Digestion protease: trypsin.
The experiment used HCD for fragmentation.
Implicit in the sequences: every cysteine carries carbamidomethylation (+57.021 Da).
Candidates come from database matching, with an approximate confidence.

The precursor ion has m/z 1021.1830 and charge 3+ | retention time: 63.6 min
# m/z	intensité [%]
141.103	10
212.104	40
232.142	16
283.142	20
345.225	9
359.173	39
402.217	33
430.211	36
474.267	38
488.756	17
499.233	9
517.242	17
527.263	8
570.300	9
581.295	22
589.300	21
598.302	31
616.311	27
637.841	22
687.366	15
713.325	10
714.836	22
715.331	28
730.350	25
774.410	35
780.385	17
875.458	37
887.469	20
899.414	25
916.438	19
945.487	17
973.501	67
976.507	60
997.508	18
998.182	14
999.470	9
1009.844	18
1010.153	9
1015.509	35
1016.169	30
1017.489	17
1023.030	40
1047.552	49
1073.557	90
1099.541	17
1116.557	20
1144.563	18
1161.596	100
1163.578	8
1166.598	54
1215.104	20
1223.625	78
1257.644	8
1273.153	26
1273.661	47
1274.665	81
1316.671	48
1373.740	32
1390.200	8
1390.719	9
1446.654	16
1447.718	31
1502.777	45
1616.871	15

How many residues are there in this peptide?
Residue count: 29.

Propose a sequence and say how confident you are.
APNFSVNWTVGDSAIEVINATTGKDELGR (confidence 99%)

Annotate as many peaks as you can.
y11 = 1161.596, y21++ = 1073.557, y12 = 1274.665, y23++ = 1223.625, y19++ = 973.501, y9 = 976.507, y22++ = 1166.598, y10 = 1047.552, y25++ = 1316.671, y24++ M+1 = 1273.661, y14 = 1502.777, y20++ = 1023.030, internal PN = 212.104, internal PNF = 359.173, y4 = 474.267, y8 = 875.458, b4 = 430.211, parent-NH3+++ = 1015.509, y7 = 774.410, a4 = 402.217, y13 = 1373.740, b6-H2O = 598.302, b6 = 616.311, y24++ = 1273.153, b8-NH3 = 899.414, b7 = 730.350, y11++ = 581.295, y12++ = 637.841, y5 = 589.300, b10 = 1116.557, y17++ = 887.469, b3 = 283.142, y23-NH3++ = 1215.104, b8 = 916.438, y11-NH3 = 1144.563, y28+++ = 997.508, b10-NH3 = 1099.541, b9 = 1017.489, y9++ = 488.756, b5 = 517.242, y2 = 232.142, b14 = 1446.654, y13++ = 687.366, a2 = 141.103, b7-NH3 = 713.325, b5-H2O = 499.233, b9-H2O = 999.470, y3 = 345.225, y12-NH3 = 1257.644, y26++ = 1390.200